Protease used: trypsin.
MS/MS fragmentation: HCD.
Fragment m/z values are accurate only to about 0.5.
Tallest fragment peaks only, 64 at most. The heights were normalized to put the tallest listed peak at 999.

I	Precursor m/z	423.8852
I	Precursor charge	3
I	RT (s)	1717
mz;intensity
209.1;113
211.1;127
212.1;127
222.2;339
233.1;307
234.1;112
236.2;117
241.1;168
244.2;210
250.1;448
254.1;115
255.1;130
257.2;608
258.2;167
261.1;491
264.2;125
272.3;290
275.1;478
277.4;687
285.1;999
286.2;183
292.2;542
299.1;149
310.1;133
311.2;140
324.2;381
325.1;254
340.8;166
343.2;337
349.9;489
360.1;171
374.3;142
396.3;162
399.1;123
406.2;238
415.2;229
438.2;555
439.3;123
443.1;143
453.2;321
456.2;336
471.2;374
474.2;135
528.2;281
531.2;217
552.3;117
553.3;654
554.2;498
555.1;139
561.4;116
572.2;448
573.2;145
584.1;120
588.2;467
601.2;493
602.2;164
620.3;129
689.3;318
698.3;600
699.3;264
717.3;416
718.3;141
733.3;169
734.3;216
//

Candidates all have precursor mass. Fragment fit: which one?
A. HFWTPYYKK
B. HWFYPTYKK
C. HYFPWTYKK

A fits best. Matching b and y ions: 9 for A, 6 for B and 2 for C.

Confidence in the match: firm, 99%
Ions assigned: 275.1 (y2); 438.2 (y3); 601.2 (y4); 698.3 (y5); 349.9 (y5++); 285.1 (b2); 471.2 (b3); 236.2 (b3++); 572.2 (b4); 453.2 (b3-H2O); 443.1 (a3); 257.2 (y2-H2O or a2); 439.3 (y3 iso1); 573.2 (b4 iso1); 602.2 (y4 iso1); 699.3 (y5 iso1)